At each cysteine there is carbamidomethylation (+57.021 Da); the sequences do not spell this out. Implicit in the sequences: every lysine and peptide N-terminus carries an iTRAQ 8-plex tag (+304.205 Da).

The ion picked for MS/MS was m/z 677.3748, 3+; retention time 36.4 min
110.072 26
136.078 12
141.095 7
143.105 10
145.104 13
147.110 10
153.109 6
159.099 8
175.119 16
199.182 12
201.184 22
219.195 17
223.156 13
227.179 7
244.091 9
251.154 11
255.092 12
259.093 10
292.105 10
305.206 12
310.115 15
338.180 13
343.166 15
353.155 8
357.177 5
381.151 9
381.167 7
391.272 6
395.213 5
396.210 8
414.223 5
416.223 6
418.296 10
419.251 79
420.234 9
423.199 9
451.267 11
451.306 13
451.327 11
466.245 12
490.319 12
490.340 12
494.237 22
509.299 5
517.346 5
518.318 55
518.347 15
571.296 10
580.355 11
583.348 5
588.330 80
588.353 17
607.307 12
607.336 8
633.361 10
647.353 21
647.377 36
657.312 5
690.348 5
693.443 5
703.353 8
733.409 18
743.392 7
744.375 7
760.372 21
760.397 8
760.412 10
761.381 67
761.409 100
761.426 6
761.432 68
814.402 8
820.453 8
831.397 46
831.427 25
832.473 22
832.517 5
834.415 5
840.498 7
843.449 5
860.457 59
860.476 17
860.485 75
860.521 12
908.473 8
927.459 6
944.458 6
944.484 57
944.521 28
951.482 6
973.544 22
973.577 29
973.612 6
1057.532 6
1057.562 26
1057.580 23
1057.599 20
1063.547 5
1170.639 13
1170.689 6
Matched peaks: 175.119 = y1 +R, 338.180 = y2 +Y, 451.267 = y3 +L, 588.330 = y4 +H, 703.353 = y5 +D, 760.372 = y6 +G, 831.397 = y7 +A, 944.484 = y8 +L, 1057.580 = y9 +I, 419.251 = b1 +N, 518.318 = b2 +V, 647.377 = b3 +E, 761.409 = b4 +N, 860.476 = b5 +V, 973.577 = b6 +L, 571.296 = y4-NH3, 927.459 = y8-NH3, 743.392 = b4-H2O, 744.375 = b4-NH3, 843.449 = b5-NH3, 244.091 = int. AGD, 310.115 = int. GDH, 357.177 = int. LAGD, 381.151 = int. AGDH, 423.199 = int. GDHL, 110.072 = immonium H, 136.078 = immonium Y
Peptide call: NVENVLILAGDHLYR
Probability: 99%
Mods: only the fixed ones
Elemental formula: C84[13C]7H148N25[15N]O26
Explained intensity: 41%
Bonds covered: 14 of 14
Residues the ladder does not order: none

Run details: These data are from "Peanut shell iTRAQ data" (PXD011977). The sample comes from Arachis hypogaea. The digestion used trypsin. Data were collected on TripleTOF 5600.